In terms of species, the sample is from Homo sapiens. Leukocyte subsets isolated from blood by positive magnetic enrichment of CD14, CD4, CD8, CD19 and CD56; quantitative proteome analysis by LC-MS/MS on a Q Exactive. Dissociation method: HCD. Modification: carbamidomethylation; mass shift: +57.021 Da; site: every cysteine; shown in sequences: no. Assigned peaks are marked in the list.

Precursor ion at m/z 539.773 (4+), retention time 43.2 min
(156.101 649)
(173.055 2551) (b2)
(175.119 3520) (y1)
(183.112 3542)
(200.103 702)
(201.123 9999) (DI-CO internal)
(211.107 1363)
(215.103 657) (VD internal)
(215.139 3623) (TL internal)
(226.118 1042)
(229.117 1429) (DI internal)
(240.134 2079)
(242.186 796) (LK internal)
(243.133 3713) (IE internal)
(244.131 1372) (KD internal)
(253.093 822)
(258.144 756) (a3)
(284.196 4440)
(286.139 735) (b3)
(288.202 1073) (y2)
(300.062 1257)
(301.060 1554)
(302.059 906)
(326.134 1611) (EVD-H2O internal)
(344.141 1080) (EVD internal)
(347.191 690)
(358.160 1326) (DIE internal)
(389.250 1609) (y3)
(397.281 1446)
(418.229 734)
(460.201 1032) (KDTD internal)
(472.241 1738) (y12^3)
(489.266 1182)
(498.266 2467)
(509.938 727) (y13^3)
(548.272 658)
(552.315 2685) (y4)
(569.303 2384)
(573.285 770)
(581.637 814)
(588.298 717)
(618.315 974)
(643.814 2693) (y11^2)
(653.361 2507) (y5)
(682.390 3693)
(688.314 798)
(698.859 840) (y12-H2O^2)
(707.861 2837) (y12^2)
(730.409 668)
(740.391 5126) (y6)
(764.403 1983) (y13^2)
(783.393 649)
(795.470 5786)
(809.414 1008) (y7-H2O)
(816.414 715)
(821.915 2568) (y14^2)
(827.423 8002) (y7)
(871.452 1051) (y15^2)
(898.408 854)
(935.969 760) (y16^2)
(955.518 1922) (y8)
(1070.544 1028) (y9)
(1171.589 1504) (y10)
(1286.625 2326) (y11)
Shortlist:
1. GDIEVDLKDTDKSSTYTLR: confident
Mods: none | Molecular formula: C91H150N24O36 | Monoisotopic mass: 2155.0645 Da | Protein match: Receptor-type tyrosine-protein phosphatase C (PTPRC, P08575) | Neutral mass: 2155.063 Da